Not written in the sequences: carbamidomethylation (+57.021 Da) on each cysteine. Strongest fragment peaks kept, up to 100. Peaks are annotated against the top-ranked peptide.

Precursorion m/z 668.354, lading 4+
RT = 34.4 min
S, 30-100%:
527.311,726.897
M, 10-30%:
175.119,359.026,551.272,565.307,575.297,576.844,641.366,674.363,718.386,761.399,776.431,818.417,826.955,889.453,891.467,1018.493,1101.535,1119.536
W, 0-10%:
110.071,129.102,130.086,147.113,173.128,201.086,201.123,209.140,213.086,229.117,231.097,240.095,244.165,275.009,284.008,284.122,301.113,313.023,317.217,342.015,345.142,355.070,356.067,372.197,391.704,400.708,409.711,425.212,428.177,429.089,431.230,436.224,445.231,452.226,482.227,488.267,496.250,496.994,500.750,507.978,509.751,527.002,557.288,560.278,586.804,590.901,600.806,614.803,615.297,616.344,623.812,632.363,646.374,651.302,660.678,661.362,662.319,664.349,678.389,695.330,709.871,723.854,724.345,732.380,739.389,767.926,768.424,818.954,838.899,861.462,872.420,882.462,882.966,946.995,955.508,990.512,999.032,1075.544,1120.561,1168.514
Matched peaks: {"173.128": "internal-SL-CO", "175.119": "y1", "201.086": "internal-AE", "201.123": "internal-SL", "213.086": "internal-ET-H2O", "229.117": "internal-EV", "231.097": "internal-ET", "301.113": "internal-NGE", "345.142": "internal-SGAE", "372.197": "b7-H2O++", "400.708": "b8-H2O++", "409.711": "b8++", "431.230": "internal-LMSV", "436.224": "b9-H2O++", "445.231": "b9++", "488.267": "b4", "500.750": "b10-H2O++", "509.751": "b10++", "527.311": "y9++", "551.272": "b11-H2O++", "557.288": "b5-H2O", "560.278": "b11++", "575.297": "b5", "576.844": "y10++", "600.806": "b12-H2O++", "632.363": "y11-H2O++", "641.366": "y11++", "661.362": "y12-NH3++", "674.363": "b6", "695.330": "b14++", "718.386": "y13-NH3++", "726.897": "y13++", "761.399": "b7", "767.926": "y14-NH3++", "768.424": "y14-NH3++ isotope", "776.431": "y14++", "818.417": "b8", "826.955": "y15++", "861.462": "a9", "872.420": "b9-NH3", "882.462": "y16-H2O++", "882.966": "y16-NH3++", "889.453": "b9", "891.467": "y16++", "946.995": "y18-NH3++", "955.508": "y18++", "990.512": "y19-NH3++", "999.032": "y19++", "1018.493": "b10", "1101.535": "b11-H2O", "1119.536": "b11"}
First choice: RSLMSVSGAETVNGEVPATPVKRER - 0.99
Mods: none; Calculated mass: 2669.3919 Da; Cleavages seen: 13 of 24; Protein match: RELT-like protein 1 (RELL1, Q8IUW5); Neutral mass: 2669.387 Da; Order not fixed by the main ion series: R1-M4, N13-G14, P17-E24

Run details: Organism: Homo sapiens. The proteins were cleaved with trypsin. The experiment used HCD for fragmentation.